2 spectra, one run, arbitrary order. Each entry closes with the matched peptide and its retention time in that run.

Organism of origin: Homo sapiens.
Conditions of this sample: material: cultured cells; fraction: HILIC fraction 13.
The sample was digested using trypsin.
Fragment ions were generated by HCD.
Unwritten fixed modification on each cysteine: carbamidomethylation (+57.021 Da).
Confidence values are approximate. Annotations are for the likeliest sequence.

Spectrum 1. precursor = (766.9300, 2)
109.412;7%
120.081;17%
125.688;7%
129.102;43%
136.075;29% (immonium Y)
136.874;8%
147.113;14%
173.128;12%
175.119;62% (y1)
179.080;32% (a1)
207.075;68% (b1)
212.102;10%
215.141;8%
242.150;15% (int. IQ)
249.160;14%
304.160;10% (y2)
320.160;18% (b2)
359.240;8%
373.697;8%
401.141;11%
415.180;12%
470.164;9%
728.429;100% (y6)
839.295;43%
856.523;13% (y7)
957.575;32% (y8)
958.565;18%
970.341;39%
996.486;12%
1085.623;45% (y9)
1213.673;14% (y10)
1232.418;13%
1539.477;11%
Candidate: [Carbamyl]-YIQQTKPLTLER
Assignment confidence: very likely
RT: 73.0 min

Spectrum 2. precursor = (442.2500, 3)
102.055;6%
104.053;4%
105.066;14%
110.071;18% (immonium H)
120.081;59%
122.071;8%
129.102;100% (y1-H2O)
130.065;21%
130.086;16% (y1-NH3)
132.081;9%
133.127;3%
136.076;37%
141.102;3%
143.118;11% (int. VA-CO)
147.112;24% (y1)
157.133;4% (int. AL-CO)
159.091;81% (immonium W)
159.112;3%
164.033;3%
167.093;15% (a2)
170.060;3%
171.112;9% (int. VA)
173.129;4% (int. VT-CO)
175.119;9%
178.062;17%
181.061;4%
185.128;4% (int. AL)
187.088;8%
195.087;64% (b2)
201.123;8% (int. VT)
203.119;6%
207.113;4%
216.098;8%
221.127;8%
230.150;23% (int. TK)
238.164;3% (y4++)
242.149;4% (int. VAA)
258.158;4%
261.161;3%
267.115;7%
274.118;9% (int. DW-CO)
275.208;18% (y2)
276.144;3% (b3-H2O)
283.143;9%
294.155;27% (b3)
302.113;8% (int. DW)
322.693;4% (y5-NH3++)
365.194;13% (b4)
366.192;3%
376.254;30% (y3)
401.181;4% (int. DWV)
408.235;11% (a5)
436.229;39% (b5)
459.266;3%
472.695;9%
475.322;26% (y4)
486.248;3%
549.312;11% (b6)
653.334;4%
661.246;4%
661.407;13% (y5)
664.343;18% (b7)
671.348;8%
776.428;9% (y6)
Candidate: GHVAALDWVTKK
Assignment confidence: near certain
RT: 61.0 min